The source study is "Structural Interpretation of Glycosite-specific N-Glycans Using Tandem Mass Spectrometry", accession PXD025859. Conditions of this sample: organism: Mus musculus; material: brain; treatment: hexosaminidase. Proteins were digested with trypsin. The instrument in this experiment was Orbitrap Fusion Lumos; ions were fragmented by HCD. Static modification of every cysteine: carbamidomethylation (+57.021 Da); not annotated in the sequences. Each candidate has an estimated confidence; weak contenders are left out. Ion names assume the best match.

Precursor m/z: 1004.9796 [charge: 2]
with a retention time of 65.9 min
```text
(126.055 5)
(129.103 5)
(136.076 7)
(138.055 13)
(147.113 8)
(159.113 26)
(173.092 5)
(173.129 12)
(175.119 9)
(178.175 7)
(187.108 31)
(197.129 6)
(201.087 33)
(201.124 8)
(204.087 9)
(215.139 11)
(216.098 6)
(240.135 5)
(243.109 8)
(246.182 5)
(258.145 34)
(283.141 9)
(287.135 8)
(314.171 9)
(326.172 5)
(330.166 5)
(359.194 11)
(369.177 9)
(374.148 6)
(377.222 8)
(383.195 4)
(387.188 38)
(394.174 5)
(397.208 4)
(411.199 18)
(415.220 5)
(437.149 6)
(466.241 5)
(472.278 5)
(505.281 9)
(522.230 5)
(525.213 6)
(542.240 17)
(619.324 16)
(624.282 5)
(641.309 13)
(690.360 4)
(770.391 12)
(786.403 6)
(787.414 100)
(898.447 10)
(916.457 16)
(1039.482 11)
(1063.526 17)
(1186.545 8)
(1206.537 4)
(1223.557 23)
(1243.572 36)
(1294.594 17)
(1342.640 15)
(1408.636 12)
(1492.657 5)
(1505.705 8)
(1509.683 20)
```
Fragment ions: 147.113 [y1], 246.182 [y2], 377.222 [y3], 505.281 [y4], 619.324 [y5], 690.360 [y6], 787.414 [y7], 916.457 [y8], 1063.526 [y9], 1223.557 [y10], 1294.594 [y11], 1408.636 [y12], 1509.683 [y13], 187.108 [b2], 258.145 [b3], 387.188 [b4], 786.403 [b8], 129.103 [y1-H2O], 770.391 [y7-NH3], 898.447 [y8-H2O], 1206.537 [y10-NH3], 1492.657 [y13-NH3], 240.135 [b3-H2O], 369.177 [b4-H2O], 159.113 [a2], 359.194 [a4], 173.092 [AE-CO internal], 197.129 [IT-H2O internal], 201.087 [AE internal], 215.139 [IT internal], 216.098 [TN internal], 243.109 [NQ internal], 283.141 [PAN internal], 287.135 [TNA internal], 314.171 [AEI internal], 374.148 [NQM internal], 411.199 [PANQ internal], 415.220 [AEIT internal], 437.149 [CFE internal], 542.240 [PANQM internal], 641.309 [PANQMV internal]
Peptide: SVAEITNACFEPANQMVK - almost certain, 99%
Formula: C85H137N23O29S2
Theoretical neutral mass: 2007.9394 Da
Explained intensity: 76%
Neutral mass: 2007.945 Da
Termini: one end was not made by the enzyme
Stretches of unproven order: S1-V2